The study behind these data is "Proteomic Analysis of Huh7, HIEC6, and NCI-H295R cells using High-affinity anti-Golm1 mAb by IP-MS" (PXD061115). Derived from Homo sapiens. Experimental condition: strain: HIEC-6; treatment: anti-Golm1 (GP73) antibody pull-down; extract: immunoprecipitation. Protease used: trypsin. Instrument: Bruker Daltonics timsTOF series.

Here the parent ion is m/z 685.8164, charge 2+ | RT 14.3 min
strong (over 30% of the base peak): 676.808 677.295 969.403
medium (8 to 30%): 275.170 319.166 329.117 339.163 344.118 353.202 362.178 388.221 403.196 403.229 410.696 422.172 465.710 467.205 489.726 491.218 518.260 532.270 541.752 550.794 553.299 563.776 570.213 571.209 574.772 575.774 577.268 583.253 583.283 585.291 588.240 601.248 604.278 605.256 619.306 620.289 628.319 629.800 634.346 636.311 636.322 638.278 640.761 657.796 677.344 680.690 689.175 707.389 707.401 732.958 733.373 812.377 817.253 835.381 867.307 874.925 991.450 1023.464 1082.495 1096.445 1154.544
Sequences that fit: {"[Acetyl]-YRDQFTDQQK": 0.85}
PTMs: acetylation on the N-terminus
Share of listed intensity explained: 29%
Bonds covered: 7 of 9
Observed mass: 1369.618 Da
Residues the ladder does not order: D3-Q4, Q9-K10
Fragment ions: 275.170 y(2) | 403.229 y(3) | 518.260 y(4) | 619.306 y(5) | 583.283 y(9)(2+) | 362.178 b(2) | 605.256 b(4) | 991.450 y(8)-H2O | 574.772 y(9)-NH3(2+) | 588.240 b(4)-NH3 | 835.381 b(6)-H2O | 577.268 a(4) | 676.808 precursor-H2O(2+) | 677.295 precursor-NH3(2+)